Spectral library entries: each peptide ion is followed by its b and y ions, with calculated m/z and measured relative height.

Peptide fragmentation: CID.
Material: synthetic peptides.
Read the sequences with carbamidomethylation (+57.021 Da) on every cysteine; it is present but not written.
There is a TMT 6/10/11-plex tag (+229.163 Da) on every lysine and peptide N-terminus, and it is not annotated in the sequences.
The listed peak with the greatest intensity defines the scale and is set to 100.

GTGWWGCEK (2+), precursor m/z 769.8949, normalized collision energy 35
#1 287.192/9.0 b1
#2 376.276/35.0 y1
#3 388.239/13.0 b2
#4 445.261/24.0 b3
#5 505.318/15.0 y2
#6 626.803/2.0 y8 2+
#7 631.340/57.0 b4
#8 665.349/19.0 y3
#9 722.370/100.0 y4
#10 817.419/43.0 b5
#11 874.441/16.0 b6
#12 908.450/81.0 y5
#13 1034.472/13.0 b7
#14 1094.529/17.0 y6
#15 1151.551/31.0 y7
#16 1163.514/35.0 b8
#17 1252.598/15.0 y8

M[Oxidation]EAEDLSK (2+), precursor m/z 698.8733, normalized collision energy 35
#1 376.276/13.0 y1
#2 377.206/7.0 b1
#3 463.308/17.0 y2
#4 506.248/12.0 b2
#5 576.392/100.0 y3
#6 577.285/19.0 b3
#7 691.419/20.0 y4
#8 706.328/4.0 b4
#9 820.461/15.0 y5
#10 821.355/64.0 b5
#11 891.498/28.0 y6
#12 934.439/9.0 b6
#13 1020.541/15.0 y7
#14 1021.471/7.0 b7

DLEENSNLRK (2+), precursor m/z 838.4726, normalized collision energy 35
#1 345.197/14.0 b1
#2 376.276/18.0 y1
#3 423.772/1.0 y5 2+
#4 458.281/6.0 b2
#5 480.793/7.0 y6 2+
#6 532.377/3.0 y2
#7 545.314/12.0 y7 2+
#8 587.324/16.0 b3
#9 609.836/2.0 y8 2+
#10 645.461/3.0 y3
#11 650.838/6.0 b9 2+
#12 666.378/100.0 y9 2+
#13 716.366/14.0 b4
#14 759.504/12.0 y4
#15 830.409/14.0 b5
#16 846.536/5.0 y5
#17 917.441/3.0 b6
#18 960.579/17.0 y6
#19 1031.484/5.0 b7
#20 1089.621/14.0 y7
#21 1144.568/4.0 b8
#22 1218.664/6.0 y8
#23 1300.669/9.0 b9
#24 1331.748/11.0 y9

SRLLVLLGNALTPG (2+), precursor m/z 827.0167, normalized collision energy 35
#1 512.858/1.0 b7 2+
#2 598.390/8.0 b9 2+
#3 633.908/23.0 b10 2+
#4 690.450/35.0 b11 2+
#5 699.471/1.0 b4
#6 740.974/100.0 b12 2+
#7 742.409/2.0 y8
#8 789.501/2.0 b13 2+
#9 798.540/4.0 b5
#10 911.624/3.0 b6
#11 1024.708/5.0 b7
#12 1195.772/1.0 b9
#13 1266.810/2.0 b10
#14 1379.894/5.0 b11
#15 1480.941/7.0 b12

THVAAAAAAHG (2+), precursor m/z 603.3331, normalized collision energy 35
#1 213.098/26.0 y2
#2 213.608/3.0 y5 2+
#3 249.127/9.0 y6 2+
#4 284.135/7.0 y3
#5 284.646/5.0 y7 2+
#6 320.164/5.0 y8 2+
#7 331.218/2.0 b1
#8 355.172/11.0 y4
#9 390.732/10.0 b6 2+
#10 426.210/55.0 y5
#11 461.769/72.0 b8 2+
#12 468.277/7.0 b2
#13 497.247/43.0 y6
#14 565.817/100.0 b10 2+
#15 567.345/32.0 b3
#16 568.284/12.0 y7
#17 638.382/8.0 b4
#18 639.321/10.0 y8
#19 709.419/10.0 b5
#20 738.389/3.0 y9
#21 780.457/17.0 b6
#22 851.494/18.0 b7
#23 875.448/4.0 y10
#24 922.531/40.0 b8
#25 993.568/94.0 b9